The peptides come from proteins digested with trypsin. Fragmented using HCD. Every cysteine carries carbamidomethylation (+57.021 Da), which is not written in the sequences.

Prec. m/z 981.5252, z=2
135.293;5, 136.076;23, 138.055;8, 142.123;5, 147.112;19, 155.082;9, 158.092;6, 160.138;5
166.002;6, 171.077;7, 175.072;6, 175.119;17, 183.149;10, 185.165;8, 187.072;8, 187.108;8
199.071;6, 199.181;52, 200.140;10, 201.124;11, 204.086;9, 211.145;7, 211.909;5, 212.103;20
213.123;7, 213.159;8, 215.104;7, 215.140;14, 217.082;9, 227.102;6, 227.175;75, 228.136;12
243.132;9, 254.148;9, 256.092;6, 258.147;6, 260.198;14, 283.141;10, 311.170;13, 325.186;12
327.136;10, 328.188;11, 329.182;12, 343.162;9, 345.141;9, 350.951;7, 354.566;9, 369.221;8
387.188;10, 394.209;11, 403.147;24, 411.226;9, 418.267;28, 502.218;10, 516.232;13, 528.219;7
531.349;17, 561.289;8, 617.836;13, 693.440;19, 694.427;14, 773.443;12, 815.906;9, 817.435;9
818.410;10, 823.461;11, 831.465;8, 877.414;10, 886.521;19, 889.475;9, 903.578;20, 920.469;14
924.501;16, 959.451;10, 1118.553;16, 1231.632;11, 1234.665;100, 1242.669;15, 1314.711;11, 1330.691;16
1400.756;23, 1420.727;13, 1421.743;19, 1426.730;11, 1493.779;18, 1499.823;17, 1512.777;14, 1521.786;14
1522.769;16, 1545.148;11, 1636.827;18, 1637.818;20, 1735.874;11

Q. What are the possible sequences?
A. ILVDTGEPNVTEYISALK, near certain

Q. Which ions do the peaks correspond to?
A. 136.08 immonium Y; 147.11 y1; 199.18 a2; 227.18 b2; 260.20 y2; 311.17 PNV internal; 328.19 LVD internal; 403.15 DTGE internal; 418.27 y4; 531.35 y5; 617.84 y11^2; 823.46 y7; 924.50 y8; 1234.67 y11; 1420.73 y13; 1421.74 y13+i; 1521.79 y14; 1636.83 y15; 1637.82 y15+i; 1735.87 y16

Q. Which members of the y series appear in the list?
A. y1, y2, y4, y5, y7, y8, y11, y13, y14, y15 and y16.

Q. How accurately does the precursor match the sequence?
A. With a calculated m/z of 981.5251, the error comes to +0.1 ppm.

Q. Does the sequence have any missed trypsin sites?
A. The peptide contains none.